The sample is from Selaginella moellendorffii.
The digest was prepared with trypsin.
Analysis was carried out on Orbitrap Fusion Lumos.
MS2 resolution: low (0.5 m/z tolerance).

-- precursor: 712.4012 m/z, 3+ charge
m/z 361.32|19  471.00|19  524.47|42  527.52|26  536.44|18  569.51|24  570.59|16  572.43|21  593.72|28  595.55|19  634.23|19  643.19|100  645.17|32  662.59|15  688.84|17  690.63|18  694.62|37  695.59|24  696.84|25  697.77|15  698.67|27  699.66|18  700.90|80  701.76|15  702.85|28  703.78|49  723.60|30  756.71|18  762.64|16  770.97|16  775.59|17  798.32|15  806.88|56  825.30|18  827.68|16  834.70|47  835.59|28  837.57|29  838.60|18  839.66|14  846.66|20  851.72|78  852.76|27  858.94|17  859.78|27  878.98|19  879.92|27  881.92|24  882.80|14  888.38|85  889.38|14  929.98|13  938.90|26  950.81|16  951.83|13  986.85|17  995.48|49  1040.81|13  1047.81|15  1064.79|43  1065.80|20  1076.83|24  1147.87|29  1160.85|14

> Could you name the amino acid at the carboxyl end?
K = lysine.

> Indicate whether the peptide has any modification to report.
No, none to report.

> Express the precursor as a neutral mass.
From (m/z − 1.00728) × 3 we get 2134.182 Da.

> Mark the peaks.
y3 = 361.32, y4 = 524.47, y5 = 595.55, y6 = 723.60, y7 = 851.72, y8 = 950.81, y9 = 1064.79, y12^2 = 690.63, b6 = 756.71, b9^2 = 536.44, b10^2 = 593.72, b11^2 = 643.19, b14^2 = 806.88, b15^2 = 888.38, b16^2 = 938.90, b17^2 = 995.48, y7 isotope = 852.76, y9 isotope = 1065.80

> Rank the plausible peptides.
LREPFITTLNVQQAYTLK
Confidence: firm
Other contenders: none

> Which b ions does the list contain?
b6, b9, b10, b11, b14, b15, b16 and b17.

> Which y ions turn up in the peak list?
y3, y4, y5, y6, y7, y8, y9 and y12.

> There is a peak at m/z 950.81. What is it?
That's y8 at m/z 950.81, in other words the last 8 residues (VQQAYTLK), charge 1+.